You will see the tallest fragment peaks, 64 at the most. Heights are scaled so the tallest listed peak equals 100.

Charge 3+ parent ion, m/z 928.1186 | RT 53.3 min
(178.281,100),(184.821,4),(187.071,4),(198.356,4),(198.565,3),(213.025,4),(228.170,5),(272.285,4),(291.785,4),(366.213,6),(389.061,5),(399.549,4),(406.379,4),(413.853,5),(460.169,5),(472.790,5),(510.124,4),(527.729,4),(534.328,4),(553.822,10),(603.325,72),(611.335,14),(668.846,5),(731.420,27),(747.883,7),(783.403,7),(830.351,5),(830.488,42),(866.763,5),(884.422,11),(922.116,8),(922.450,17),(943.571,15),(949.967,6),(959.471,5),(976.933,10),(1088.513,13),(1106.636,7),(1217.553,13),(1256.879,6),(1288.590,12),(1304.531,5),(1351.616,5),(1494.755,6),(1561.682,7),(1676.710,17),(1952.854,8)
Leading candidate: GEEANRVQGFEAGTDDYIVKPFSPR
Match confidence: confident
Modified residues: none
Formula: C122H184N34O41
Calculated monoisotopic mass: 2781.3358 Da
Precursor error: -0.7 ppm
Intensity explained: 65%
Bonds covered: 12 of 24
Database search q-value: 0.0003
Protein: Transcriptional regulatory protein ResD (resD, P35163)
Location: 87-111
Species: Bacillus subtilis
Measured neutral mass: 2781.334 Da
Order taken from the database: G1-E2, E3-Q8, G9-F10, G13-T14, P21-R25
Matched peaks: 187.07 (b(2)+) | 228.17 (internal VK) | 366.21 (y(6)++) | 553.82 (y(9)++) | 603.33 (y(5)+) | 611.34 (y(10)++) | 668.85 (y(11)++) | 731.42 (y(6)+) | 747.88 (y(13)++) | 783.40 (y(14)++) | 830.35 (b(16)-NH3++) | 830.49 (y(7)+) | 884.42 (b(8)+) | 922.12 (prec-H2O+++) | 922.45 (prec-NH3+++) | 943.57 (y(8)+) | 949.97 (y(17)++) | 976.93 (b(18)++) | 1088.51 (b(10)+) | 1106.64 (y(9)+) | 1217.55 (b(11)+) | 1288.59 (b(12)+) | 1494.76 (y(13)+) | 1561.68 (b(15)+) | 1676.71 (b(16)+) | 1952.85 (b(18)+)

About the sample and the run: Material from Bacillus subtilis subsp. subtilis str. 168 was analysed. Sample conditions: strain: 168; material: cells, soluble proteome; treatment: in-cell crosslinking with DSSO; extract: crosslinked peptides enriched by cation exchange and size exclusion chromatography. The protein sample was treated with trypsin for digestion. The measurements were made on Orbitrap Fusion Lumos.